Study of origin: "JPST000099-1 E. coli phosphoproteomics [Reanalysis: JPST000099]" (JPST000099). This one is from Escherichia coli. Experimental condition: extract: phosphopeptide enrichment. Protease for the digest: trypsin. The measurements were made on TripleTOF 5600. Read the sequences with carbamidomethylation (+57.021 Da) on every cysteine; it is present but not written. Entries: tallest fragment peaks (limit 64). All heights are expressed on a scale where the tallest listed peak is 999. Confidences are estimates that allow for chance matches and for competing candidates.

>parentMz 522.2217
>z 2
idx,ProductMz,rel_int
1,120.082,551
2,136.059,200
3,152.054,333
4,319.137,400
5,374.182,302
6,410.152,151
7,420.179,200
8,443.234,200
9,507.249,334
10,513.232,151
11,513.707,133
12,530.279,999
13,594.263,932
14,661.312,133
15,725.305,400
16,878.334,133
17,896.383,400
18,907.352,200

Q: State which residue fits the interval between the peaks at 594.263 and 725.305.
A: The match is methionine (M): gap 131.042, residue mass 131.040.

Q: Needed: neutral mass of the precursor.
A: Evaluating 2 × (m/z − 1.00728) gives 1042.429 Da.

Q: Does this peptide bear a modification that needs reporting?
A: Yes, namely oxidation on M8.

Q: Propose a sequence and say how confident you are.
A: FGNMSGQM[Oxidation]R
Probability: 98%

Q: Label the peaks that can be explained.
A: 594.263 [y5], 725.305 [y6], 420.179 [y7^2+], 896.383 [y8], 319.137 [b3], 443.234 [y4-CH4SO], 661.312 [y6-CH4SO], 513.707 [p-NH3^2+], 120.082 [imm(F)]

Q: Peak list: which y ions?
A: y5, y6, y7 and y8.

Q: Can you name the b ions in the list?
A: b3.

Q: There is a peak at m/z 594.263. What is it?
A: Assignment for m/z 594.263: y5, i.e. the last 5 residues (SGQMR), charge 1+.